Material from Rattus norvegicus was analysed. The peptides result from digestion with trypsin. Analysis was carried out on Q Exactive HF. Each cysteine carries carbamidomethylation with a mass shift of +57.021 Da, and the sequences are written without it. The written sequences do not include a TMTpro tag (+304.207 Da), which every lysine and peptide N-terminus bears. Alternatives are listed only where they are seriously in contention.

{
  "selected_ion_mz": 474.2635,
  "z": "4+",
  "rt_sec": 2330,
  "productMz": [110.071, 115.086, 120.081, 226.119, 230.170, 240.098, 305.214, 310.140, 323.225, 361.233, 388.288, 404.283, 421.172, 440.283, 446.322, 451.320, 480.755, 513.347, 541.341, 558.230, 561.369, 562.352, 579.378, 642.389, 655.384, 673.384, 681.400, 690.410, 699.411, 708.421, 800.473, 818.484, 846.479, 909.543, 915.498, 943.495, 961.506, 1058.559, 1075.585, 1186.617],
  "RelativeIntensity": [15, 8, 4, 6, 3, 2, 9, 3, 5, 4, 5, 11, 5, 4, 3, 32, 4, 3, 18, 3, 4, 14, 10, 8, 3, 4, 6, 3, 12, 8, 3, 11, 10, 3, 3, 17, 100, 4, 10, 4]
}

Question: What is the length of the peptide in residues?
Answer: The peptide has 11 residues.

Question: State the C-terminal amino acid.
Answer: It is lysine (K).

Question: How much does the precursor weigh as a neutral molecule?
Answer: 1893.025 Da, the result of (m/z minus 1.00728) times 4.

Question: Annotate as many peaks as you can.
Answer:
y1+: 451.32
y2+: 579.38
y3+: 708.42
b1+: 404.28
b2+: 541.34
b3+: 642.39
b4+: 699.41
b5+: 846.48
b6+: 961.51
b7+: 1058.56
b8+: 1186.62
y2-H2O+: 561.37
y2-NH3+: 562.35
y3-H2O+: 690.41
b4-H2O+: 681.40
b6-H2O+: 943.50
a2+: 513.35
a5+: 818.48
internal PQ: 226.12
internal TGFD: 421.17
imm. H: 110.07
imm. F: 120.08
intact tag: 305.21

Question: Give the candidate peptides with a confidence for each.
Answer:
1) VHTGFDPQEQK: 0.99

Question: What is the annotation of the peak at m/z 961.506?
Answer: m/z 961.506 is identified as b6+, representing the first 6 residues (VHTGFD), charge 1+.

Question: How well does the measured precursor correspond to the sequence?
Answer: Referenced to the computed m/z of 474.2633, the error is +0.4 ppm.

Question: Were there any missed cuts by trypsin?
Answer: None.

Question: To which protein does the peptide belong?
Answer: Serine/threonine-protein kinase PAK 5 (Pak5, D4A280), residues 21 to 31.